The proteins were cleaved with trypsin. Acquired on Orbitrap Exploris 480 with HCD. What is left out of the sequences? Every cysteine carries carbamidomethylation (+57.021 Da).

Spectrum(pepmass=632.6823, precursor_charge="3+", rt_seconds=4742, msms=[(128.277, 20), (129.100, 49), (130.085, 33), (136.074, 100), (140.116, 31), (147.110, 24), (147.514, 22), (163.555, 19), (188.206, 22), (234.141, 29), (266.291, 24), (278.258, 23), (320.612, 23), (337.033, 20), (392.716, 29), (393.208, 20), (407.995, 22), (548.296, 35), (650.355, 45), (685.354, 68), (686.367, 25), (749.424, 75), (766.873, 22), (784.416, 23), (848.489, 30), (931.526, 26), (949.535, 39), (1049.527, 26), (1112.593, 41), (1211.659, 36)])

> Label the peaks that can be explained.
147.110 -> y1, 234.141 -> y2, 548.296 -> y5, 685.354 -> y6, 784.416 -> y7, 392.716 -> y7(2+), 650.355 -> b6, 749.424 -> b7, 848.489 -> b8, 949.535 -> b9, 1112.593 -> b10, 1211.659 -> b11, 129.100 -> y1-H2O, 130.085 -> y1-NH3, 931.526 -> b9-H2O, 136.074 -> Y immonium

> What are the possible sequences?
1. APIRPDVVTYVHSNISK | secure